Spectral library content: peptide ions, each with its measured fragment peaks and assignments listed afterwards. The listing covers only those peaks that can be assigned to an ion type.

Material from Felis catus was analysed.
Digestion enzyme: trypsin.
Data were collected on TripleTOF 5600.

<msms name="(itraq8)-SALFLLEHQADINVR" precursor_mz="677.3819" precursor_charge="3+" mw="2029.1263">
<mass_to_charge>723.433 576.364 463.276 110.070 815.435 836.510 952.497 501.306 687.387 175.118 392.252 548.362 305.208 695.438 616.333 1078.632 445.280 797.440 2030.109 266.124 267.108 798.404 445.260 1081.555 388.224 1194.612 1529.799 395.164 377.155 1063.536 435.287 257.161</mass_to_charge>
<h>999 938 748 698 666 595 553 479 440 375 207 197 195 190 174 143 132 125 123 110 107 100 97 94 93 86 83 75 74 74 71 61</h>
<annotation>"b4" "b3" "b2" "H immonium" "y7" "b5" "y8" "y4" "y6" "y1" "b1" "a3" "cleaved tag" "a4" "y5" "b7" "int(ALFL)" "y7-H2O" "prec" "int(HQ)" "int(EH)" "y7-NH3" "b2-H2O" "y9" "y3" "y10" "b11" "int(EHQ)" "int(EHQ-H2O)" "y9-H2O" "a2" "y2-NH3"</annotation>
</msms>
Confidence: high, 99%